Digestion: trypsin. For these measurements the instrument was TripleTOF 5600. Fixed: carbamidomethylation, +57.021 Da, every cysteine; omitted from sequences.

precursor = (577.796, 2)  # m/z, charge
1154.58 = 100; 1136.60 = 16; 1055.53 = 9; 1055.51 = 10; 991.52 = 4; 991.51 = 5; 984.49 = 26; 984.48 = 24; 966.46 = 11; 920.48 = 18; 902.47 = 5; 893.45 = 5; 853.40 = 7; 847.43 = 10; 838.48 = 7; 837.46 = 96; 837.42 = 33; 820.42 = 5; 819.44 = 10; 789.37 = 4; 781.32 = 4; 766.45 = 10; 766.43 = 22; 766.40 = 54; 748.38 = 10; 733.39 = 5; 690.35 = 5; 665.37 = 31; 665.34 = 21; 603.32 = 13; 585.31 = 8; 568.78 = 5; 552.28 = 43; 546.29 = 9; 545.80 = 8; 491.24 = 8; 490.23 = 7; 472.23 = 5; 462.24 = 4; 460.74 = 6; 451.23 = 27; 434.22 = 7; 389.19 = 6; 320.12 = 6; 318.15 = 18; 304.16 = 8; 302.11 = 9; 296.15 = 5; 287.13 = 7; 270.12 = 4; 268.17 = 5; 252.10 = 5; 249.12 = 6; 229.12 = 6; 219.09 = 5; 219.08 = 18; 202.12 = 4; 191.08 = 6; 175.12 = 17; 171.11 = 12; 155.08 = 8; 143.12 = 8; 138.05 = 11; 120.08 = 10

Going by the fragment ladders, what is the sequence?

Converting the precursor at m/z 577.796 (2+) to neutral mass gives 1153.577 Da.

Reading the y ions from the C-terminus, with water plus a proton (19.018) as the start:
y1 175.12: +156.10 = R
y2 304.16: +129.04 = E
y3 451.23: +147.07 = F
y4 552.28: +101.05 = T
y5 665.37: +113.09 = L/I
y6 766.40: +101.03 = T
y7 837.46: +71.06 = A
y8 984.48: +147.02 = M(+15.99)
y9 1055.51: +71.03 = A
The last y ion falls 99.07 short of MH+, which corresponds to V

With a proton (1.007) as the starting point, the b ladder from the N-terminus reads:
b2 171.11: +170.10 = a gap (could be A + V, or G + L/I, in either order)
b3 318.15: +147.04 = M(+15.99)
b4 389.19: +71.04 = A
b5 490.23: +101.04 = T
b6 603.32: +113.09 = L/I

The peptide VAM(ox)ATLTFER is the match, with a theoretical mass of 1153.580 Da. Note that the steps do not separate L from I.

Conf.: 99%
Assigned peaks:
175.12,y_1
304.16,y_2
451.23,y_3
552.28,y_4
665.37,y_5
766.40,y_6
837.46,y_7
984.48,y_8
1055.51,y_9
171.11,b_2
318.15,b_3
389.19,b_4
490.23,b_5
603.32,b_6
819.44,y_7-H2O
820.42,y_7-NH3
966.46,y_8-H2O
991.52,y_9-CH4SO
472.23,b_5-H2O
585.31,b_6-H2O
143.12,a_2
462.24,a_5
219.08,int. AM(ox)
249.12,int. TF
120.08,Imm-F